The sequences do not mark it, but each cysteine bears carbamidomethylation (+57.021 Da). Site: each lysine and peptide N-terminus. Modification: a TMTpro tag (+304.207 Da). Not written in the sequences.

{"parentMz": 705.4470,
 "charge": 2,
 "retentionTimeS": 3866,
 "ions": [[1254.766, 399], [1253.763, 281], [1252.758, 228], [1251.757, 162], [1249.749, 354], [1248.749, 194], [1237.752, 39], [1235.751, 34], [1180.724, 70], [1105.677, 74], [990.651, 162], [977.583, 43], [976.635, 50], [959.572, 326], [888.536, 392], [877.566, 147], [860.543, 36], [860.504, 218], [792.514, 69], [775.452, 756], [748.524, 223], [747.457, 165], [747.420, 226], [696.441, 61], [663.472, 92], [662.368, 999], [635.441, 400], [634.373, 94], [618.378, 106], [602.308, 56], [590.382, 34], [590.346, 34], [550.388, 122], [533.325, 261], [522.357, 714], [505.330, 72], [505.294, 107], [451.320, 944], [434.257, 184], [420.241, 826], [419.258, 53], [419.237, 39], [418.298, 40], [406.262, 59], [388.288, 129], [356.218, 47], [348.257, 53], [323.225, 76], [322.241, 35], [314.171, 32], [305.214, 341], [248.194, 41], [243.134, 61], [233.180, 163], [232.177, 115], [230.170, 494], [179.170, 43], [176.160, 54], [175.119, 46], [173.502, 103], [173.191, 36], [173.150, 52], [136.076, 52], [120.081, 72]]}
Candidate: DLELLAK (fairly confident); DIEIIAK (doubtful)
I/L variants: identical fragment masses.
Molecular formula: C52[13C]14H114N10[15N]4O18; Intensity explained: 59%; Bond coverage: 6 of 6; Precursor neutral mass: 1408.879 Da
Identified fragments for the leading candidate: int(LE) (243.134), whole tag (305.214), int(LEL) (356.218), b1 (420.241), y1 (451.320), a2 (505.330), y2 (522.357), b2 (533.325), a3 (634.373), y3 (635.441), b3 (662.368), precursor-H2O²⁺ (696.441), a4 (747.457), y4 (748.524), b4 (775.452), y5-NH3 (860.543), y5 (877.566), b5 (888.536), b6 (959.572), y6 (990.651)

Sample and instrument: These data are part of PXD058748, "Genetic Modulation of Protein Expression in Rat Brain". The sample was obtained from Rattus norvegicus. Whole brain lysed in urea, Lys-C and trypsin digestion, 11-plex or 16-plex TMT labelling, offline basic reversed-phase fractionation, acidic LC-MS/MS on Orbitrap Fusion. The proteins underwent trypsin digestion. The peptide ions were fragmented by HCD; the mass spectrometer was Orbitrap Fusion.